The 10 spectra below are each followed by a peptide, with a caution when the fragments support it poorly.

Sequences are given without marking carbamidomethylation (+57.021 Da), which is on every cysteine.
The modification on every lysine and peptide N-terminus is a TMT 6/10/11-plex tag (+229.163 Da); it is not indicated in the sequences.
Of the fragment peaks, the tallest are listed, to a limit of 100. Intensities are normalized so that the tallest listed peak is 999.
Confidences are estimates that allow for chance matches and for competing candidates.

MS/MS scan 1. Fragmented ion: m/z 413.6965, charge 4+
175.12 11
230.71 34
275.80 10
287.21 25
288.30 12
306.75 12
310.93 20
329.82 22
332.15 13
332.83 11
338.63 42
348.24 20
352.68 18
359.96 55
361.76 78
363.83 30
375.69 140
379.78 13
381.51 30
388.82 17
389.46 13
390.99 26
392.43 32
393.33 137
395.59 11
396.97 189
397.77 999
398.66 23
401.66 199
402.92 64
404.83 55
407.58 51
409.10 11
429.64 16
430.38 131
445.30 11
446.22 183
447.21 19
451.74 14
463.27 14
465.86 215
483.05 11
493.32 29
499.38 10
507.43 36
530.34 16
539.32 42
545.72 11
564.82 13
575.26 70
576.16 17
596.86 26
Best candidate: TDEM[Oxidation]AHFDRER
Chance of being right: 0.99
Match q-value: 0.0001
Peptide ends: one end was not made by the enzyme
Stretches of unproven order: T1-D2, E3-A5, H6-D8, R9-R11
Assignments:
396.97 → b5++ or y9-H2O+++
430.38 → y6++
446.22 → b2
447.21 → b2 isotope
465.86 → b6++ or y7++
596.86 → b8++

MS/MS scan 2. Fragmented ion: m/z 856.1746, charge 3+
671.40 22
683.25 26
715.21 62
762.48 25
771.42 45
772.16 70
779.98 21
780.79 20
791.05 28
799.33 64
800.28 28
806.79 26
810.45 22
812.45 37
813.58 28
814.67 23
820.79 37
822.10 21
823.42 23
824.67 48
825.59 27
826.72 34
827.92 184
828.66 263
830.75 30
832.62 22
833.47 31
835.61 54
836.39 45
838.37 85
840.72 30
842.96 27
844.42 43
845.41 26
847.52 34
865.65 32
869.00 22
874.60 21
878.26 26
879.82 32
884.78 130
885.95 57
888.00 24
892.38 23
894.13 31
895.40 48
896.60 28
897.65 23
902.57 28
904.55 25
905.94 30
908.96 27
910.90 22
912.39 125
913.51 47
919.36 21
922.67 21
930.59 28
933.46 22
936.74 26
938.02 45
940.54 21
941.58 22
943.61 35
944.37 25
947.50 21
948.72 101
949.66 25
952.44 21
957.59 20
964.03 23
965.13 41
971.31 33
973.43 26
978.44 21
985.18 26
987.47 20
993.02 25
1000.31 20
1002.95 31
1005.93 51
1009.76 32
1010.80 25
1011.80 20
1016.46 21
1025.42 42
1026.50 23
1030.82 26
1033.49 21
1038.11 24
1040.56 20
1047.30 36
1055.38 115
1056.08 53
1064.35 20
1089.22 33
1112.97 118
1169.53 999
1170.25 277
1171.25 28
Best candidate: SLLVYIPSRVALILQNVDLPN
Chance of being right: 0.99
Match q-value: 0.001
Peptide ends: one end was not made by the enzyme
Stretches of unproven order: S1-I13, N16-V17, P20-N21
Assignments:
799.33 → y7
800.28 → y7 isotope
827.92 → b13++
884.78 → b14++
912.39 → y8
913.51 → y8 isotope
948.72 → b15++
1055.38 → b17++
1112.97 → b18++
1169.53 → b19++

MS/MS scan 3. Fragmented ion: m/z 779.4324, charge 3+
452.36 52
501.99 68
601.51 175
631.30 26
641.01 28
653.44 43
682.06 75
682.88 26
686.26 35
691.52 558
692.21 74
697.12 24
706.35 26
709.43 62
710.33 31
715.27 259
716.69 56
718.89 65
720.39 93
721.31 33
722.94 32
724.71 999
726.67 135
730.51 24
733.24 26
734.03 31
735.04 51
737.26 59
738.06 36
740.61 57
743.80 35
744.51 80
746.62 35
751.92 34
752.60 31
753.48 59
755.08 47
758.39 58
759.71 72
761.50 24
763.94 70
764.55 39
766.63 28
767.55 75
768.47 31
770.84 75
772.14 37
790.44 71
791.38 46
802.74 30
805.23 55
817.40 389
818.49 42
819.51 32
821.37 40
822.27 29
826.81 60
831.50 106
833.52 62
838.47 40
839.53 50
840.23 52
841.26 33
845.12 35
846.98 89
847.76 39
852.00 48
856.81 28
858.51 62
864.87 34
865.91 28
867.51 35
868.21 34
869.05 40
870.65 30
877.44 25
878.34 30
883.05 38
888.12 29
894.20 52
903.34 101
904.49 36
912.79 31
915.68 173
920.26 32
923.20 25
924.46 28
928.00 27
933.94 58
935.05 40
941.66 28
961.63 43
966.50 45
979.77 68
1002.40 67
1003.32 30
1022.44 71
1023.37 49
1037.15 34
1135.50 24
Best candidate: STTTIGLVQALGAHLHQNVF
Chance of being right: 0.55
Other candidates: anything else [0.45]
Assignments:
601.51 → b10++
691.52 → b18+++
715.27 → b5-H2O
724.71 → b19+++
733.24 → b5
846.98 → b15++
903.34 → b7
904.49 → b7 isotope
915.68 → b16++
1022.44 → y9
1023.37 → y9 isotope
1135.50 → y10

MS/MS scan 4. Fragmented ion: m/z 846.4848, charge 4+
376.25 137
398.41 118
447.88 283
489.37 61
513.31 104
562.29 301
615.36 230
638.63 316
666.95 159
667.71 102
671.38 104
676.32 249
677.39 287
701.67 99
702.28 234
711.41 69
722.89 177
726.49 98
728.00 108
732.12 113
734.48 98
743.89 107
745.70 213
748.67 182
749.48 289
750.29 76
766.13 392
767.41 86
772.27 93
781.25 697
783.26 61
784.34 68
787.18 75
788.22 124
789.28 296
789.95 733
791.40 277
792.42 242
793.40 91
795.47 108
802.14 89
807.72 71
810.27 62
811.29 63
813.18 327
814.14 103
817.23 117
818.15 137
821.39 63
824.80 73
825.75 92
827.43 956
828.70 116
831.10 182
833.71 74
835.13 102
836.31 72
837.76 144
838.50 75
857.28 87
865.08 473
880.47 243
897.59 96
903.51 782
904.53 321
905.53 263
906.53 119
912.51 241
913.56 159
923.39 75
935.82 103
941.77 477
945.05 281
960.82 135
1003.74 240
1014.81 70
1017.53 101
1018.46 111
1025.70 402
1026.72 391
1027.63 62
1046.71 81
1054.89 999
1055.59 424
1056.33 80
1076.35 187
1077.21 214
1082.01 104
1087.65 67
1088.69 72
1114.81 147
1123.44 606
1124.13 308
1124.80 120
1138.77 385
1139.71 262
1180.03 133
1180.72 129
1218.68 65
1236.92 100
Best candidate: LGSQPTVILHGYEAIKEALIDNGEK
Chance of being right: 0.99
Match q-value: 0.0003
Peptide ends: one end was not made by the enzyme
Stretches of unproven order: L1-Q4, P5-V7, A14-I15, K16-E17, G23-E24
Assignments:
376.25 → y1
562.29 → y3
615.36 → b4
638.63 → b10++
666.95 → b11++
676.32 → y4
748.67 → b12++
766.13 → b17+++
788.22 → y10++
791.40 → y5
795.47 → b6-H2O
813.18 → b13++
824.80 → y18+++
827.43 → b19+++
865.08 → b20+++
903.51 → b21+++
912.51 → b7
913.56 → b7 isotope
1017.53 → y7
1025.70 → b8
1054.89 → y15++
1088.69 → y8
1123.44 → y16++
1138.77 → b9
1139.71 → b9 isotope
1180.03 → y17++

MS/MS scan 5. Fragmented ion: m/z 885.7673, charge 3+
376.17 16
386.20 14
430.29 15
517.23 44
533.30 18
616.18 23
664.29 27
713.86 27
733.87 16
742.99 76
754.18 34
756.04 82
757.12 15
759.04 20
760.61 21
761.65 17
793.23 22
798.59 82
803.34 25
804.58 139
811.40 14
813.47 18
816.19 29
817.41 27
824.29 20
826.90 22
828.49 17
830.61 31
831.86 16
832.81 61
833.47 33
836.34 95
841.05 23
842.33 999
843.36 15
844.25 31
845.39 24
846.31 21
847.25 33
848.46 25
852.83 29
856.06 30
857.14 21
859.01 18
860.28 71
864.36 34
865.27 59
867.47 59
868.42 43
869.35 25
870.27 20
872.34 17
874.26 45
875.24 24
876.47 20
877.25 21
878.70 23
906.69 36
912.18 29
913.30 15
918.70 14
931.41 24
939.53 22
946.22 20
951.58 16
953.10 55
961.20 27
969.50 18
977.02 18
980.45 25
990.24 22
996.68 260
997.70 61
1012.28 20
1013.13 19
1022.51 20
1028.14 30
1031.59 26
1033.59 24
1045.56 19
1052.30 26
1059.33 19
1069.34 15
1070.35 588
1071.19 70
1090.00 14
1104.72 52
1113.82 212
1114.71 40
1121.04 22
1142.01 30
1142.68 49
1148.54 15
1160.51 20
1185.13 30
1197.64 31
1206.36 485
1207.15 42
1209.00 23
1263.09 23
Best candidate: AGLTMNDIDAFEFHEAFSGQIL
Chance of being right: 0.99
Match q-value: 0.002
Peptide ends: one end was not made by the enzyme
Stretches of unproven order: A1-D9, A10-H14, E15-A16, G19-Q20
Assignments:
517.23 → y5
664.29 → y6
864.36 → y8
996.68 → b16++
1070.35 → b17++
1113.82 → b18++
1160.51 → b9
1206.36 → b20++

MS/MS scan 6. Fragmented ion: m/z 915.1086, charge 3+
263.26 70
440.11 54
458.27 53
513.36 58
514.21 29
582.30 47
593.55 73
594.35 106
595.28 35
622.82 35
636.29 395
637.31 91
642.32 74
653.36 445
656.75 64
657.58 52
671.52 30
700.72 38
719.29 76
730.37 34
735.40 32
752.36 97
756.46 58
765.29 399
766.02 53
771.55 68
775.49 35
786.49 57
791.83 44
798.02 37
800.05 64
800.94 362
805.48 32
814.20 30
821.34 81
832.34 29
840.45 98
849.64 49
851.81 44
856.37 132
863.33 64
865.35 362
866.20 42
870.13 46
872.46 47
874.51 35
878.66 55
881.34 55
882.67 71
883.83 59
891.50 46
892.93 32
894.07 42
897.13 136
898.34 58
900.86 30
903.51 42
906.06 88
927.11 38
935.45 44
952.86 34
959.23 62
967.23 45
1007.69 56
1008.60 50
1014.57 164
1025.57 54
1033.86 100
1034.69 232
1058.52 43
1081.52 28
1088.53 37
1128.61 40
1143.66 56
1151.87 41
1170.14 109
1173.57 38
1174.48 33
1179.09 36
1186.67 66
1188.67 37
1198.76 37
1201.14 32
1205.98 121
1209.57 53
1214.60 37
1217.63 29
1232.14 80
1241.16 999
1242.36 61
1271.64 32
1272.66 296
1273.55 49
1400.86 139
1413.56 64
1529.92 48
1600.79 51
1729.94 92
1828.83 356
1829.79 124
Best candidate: SPVEETGDEVQEAEVPVENAAAPF
Chance of being right: 0.99
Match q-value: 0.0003
Peptide ends: one end was not made by the enzyme
Stretches of unproven order: S1-V3, G7-E9, P16-V17, E18-A20, P23-F24
Assignments:
263.26 → y2
458.27 → y5-H2O
513.36 → b3
642.32 → b4
719.29 → y7
765.29 → b12++
771.55 → b5
800.94 → b13++
856.37 → b14-H2O++
865.35 → b14++
872.46 → b6
906.06 → b15-H2O++
1014.57 → y10
1143.66 → y11
1170.14 → b20++
1173.57 → b9
1174.48 → b9 isotope
1205.98 → b21++
1214.60 → y12
1232.14 → b22-H2O++
1241.16 → b22++
1272.66 → b10
1273.55 → b10 isotope
1400.86 → b11
1529.92 → b12
1600.79 → b13
1729.94 → b14
1828.83 → b15
1829.79 → b15 isotope

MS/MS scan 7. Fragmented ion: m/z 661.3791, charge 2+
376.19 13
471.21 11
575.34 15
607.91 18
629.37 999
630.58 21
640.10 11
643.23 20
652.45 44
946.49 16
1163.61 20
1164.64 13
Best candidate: GLAM[Oxidation]EQAK
Chance of being right: 0.75
Other candidates: anything else [0.25]
Assignments:
376.19 → y1
575.34 → y3
652.45 → precursor-H2O++
946.49 → b7

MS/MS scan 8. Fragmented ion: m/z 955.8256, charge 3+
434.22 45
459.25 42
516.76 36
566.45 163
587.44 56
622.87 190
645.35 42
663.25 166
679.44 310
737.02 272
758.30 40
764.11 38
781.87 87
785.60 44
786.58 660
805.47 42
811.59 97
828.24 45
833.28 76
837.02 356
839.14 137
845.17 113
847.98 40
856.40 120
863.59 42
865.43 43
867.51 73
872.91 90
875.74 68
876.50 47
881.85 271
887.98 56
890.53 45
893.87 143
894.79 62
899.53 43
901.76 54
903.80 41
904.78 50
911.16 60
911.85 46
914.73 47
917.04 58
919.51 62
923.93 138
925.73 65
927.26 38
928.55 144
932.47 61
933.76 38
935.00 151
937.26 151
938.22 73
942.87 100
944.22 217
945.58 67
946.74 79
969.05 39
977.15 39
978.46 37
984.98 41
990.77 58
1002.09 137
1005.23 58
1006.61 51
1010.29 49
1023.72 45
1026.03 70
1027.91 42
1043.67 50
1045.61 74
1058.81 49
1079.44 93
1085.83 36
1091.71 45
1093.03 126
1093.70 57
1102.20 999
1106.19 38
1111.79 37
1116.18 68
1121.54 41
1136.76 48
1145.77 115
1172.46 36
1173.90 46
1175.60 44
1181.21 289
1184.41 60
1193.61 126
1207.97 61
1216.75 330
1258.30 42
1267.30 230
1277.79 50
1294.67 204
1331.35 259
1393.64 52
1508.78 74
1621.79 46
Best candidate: TSDRLETVILDVTNTDSISAATQW
Chance of being right: 0.99
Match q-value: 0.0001
Peptide ends: one end was not made by the enzyme
Stretches of unproven order: T1-V8
Assignments:
434.22 → y3
566.45 → b8++
622.87 → b9++
645.35 → y6-H2O
663.25 → y6
679.44 → b10++
737.02 → b11++
786.58 → b12++
837.02 → b13++
863.59 → y8
893.87 → b14++
978.46 → y9
1002.09 → b16++
1045.61 → b17++
1079.44 → y10
1102.20 → b18++
1145.77 → b19++
1175.60 → y11-H2O
1181.21 → b20++
1193.61 → y11
1216.75 → b21++
1267.30 → b22++
1294.67 → y12
1331.35 → b23++
1393.64 → y13
1508.78 → y14
1621.79 → y15

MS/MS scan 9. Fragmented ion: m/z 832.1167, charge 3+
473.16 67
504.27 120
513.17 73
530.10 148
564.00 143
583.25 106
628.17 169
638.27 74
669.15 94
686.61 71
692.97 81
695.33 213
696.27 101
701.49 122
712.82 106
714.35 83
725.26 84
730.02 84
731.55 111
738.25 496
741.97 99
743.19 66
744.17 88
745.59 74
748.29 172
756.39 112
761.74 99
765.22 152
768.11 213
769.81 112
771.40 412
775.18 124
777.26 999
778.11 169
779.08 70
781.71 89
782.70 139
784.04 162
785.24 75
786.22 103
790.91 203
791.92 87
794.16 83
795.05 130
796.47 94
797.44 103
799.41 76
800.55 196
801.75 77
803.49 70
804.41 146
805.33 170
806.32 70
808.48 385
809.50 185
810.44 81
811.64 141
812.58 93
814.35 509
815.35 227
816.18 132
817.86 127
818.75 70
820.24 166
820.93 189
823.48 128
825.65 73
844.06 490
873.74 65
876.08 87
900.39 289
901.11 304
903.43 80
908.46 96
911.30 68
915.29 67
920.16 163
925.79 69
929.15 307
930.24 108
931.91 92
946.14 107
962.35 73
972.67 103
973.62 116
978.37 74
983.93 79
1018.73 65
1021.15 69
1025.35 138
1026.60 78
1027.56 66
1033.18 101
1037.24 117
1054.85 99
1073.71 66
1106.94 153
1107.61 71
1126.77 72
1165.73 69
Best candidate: VIINAATLTGAM[Oxidation]DVALGSGATGVF
Chance of being right: 0.90
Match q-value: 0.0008
Peptide ends: one end was not made by the enzyme
Stretches of unproven order: V1-A6, T7-T9, G10-M12, D13-A15, G19-F24
Assignments:
638.27 → y7
695.33 → y8
696.27 → y8 isotope
701.49 → b12++
808.48 → y9 or b14++
811.64 → b6
812.58 → b6 isotope
844.06 → b15++
929.15 → b17++
972.67 → b18++
1126.77 → b9

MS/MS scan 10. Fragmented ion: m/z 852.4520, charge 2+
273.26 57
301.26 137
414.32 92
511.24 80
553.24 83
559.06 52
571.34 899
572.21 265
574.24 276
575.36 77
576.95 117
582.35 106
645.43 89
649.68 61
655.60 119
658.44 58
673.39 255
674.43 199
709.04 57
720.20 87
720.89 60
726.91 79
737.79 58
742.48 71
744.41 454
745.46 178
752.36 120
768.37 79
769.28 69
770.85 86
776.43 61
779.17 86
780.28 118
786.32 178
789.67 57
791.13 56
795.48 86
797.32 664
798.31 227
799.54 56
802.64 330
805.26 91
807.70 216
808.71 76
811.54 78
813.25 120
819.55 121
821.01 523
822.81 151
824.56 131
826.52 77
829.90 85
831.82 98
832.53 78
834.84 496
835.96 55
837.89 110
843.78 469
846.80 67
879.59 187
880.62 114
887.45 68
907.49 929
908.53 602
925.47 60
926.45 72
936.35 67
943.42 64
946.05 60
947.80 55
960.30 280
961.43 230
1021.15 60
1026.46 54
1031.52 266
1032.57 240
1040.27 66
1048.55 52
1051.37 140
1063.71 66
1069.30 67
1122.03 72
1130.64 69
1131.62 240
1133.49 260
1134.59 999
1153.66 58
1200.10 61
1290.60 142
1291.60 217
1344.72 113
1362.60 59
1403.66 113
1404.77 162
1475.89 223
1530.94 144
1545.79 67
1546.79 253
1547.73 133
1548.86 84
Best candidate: ALCVAYPEPLGER
Chance of being right: 0.99
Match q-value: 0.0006
Peptide ends: one end was not made by the enzyme
Stretches of unproven order: P7-E8, P9-R13
Assignments:
273.26 → a1
301.26 → b1
414.32 → b2
553.24 → y5-H2O
571.34 → y5
572.21 → y5 isotope
574.24 → b3
575.36 → b3 isotope
645.43 → a4
673.39 → b4
744.41 → b5
745.46 → b5 isotope
797.32 → y7
798.31 → y7 isotope
843.78 → precursor-H2O++
907.49 → b6
908.53 → b6 isotope
943.42 → y8-NH3
1031.52 → y9
1130.64 → y10
1133.49 → b8
1290.60 → y11
1403.66 → y12

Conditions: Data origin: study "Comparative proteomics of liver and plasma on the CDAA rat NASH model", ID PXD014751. The specimen is from Rattus norvegicus. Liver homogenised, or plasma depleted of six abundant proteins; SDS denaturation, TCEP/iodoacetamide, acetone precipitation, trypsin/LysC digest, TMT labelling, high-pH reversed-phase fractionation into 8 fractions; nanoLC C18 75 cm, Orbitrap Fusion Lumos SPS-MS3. The sample: strain: Han Wistar (RjHan:WI); time: 12 weeks on diet; diet: CDAA and CSAA animals mixed in one TMT plex. Digestion: trypsin. Acquisition details: instrument Orbitrap Fusion Lumos, fragmentation CID. The fragment scans are low resolution (about ±0.5 m/z).